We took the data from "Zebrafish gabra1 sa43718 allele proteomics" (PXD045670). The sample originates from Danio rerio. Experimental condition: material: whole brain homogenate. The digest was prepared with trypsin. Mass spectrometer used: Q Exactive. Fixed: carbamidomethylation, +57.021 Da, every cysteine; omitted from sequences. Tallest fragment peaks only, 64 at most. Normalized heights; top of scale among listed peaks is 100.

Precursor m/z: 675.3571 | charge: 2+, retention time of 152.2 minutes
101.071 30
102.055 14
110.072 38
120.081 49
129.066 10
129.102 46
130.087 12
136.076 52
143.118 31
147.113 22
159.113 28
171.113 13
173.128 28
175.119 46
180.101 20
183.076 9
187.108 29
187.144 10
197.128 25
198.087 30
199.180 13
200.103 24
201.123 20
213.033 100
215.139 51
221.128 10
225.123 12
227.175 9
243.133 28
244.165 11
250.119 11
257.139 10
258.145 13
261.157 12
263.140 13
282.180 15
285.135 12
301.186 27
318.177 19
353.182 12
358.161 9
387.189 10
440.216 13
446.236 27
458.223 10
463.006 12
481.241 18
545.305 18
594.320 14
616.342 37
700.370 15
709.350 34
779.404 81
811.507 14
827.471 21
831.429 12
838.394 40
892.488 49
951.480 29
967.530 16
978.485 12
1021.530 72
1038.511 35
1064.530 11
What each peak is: 779.404 = y7 | 1021.530 = y9 | 136.076 = imm. Y | 892.488 = y8 | 175.119 = y1 | 616.342 = y6 | 198.087 = b3-H2O | 446.236 = y4 | 545.305 = y5 | 102.055 = imm. E | 440.216 = b5-H2O | 258.145 = SGI internal | 458.223 = b5 | 387.189 = SGIE internal
Candidate: ASGIEIYAVGVDR, secure, 99%
Mods: none
Formula: C59H96N16O20
Error: +0.7 ppm
Backbone bonds with an ion: 7 of 12
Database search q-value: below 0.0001
Order taken from the database: A1-I4, G10-D12